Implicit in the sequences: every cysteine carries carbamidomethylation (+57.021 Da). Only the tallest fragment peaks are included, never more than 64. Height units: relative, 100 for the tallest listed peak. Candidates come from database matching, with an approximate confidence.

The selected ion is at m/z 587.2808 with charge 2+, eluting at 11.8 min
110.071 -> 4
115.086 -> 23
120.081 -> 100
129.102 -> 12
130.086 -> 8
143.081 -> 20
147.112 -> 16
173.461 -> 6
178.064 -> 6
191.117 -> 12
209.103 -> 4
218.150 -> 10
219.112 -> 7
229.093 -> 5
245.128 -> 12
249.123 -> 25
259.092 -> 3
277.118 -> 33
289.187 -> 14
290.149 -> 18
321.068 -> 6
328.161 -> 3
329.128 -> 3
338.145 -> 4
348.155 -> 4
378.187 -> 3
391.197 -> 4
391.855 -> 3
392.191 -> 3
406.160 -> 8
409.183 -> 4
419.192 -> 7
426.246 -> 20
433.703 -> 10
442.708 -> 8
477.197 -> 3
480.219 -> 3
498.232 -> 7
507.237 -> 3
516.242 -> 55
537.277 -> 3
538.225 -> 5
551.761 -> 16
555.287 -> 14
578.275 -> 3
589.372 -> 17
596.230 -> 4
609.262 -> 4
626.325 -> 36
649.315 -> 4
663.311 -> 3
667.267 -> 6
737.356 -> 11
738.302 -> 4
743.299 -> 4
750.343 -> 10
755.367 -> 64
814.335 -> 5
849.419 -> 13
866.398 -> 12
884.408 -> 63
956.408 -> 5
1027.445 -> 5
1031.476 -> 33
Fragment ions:
m/z 120.081: imm(F)
m/z 755.367: y7
m/z 884.408: y8
m/z 516.242: y9++
m/z 626.325: y6
m/z 1031.476: y9
m/z 277.118: internal FE
m/z 249.123: internal FE-CO
m/z 115.086: a2
m/z 426.246: y4
m/z 143.081: b2
m/z 290.149: b3
m/z 147.112: y1
m/z 551.761: y10++
m/z 289.187: y3
m/z 555.287: y5
m/z 129.102: y1-H2O
m/z 866.398: y8-H2O
m/z 191.117: internal AF-CO
m/z 737.356: y7-H2O
m/z 433.703: y8-H2O++
m/z 218.150: y2
m/z 442.708: y8++
m/z 406.160: internal FEE
m/z 130.086: y1-NH3
m/z 219.112: internal AF
m/z 419.192: b4
m/z 956.408: b9
m/z 1027.445: b10
m/z 209.103: internal HA
m/z 110.071: imm(H)
m/z 338.145: internal AEH
m/z 391.197: a4
m/z 348.155: internal AFE
m/z 409.183: internal AEHA
m/z 477.197: internal AFEE
m/z 259.092: internal EE
m/z 507.237: y9-H2O++
m/z 537.277: y5-H2O
m/z 578.275: precursor-H2O++
m/z 378.187: y7++
Potential peptides:
  AAFEEAEHAAK - very strong
Mods: none | Chemical formula: C51H76N14O18 | Precursor mass error: +0.7 ppm | Explained intensity: 84% | Backbone bonds with an ion: 10 of 10 | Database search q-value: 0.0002 | Residues the ladder does not order: none

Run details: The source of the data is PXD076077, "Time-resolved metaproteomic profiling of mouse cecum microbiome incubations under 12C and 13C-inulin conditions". Proteolysis was carried out with trypsin. Measured on Orbitrap Fusion (HCD).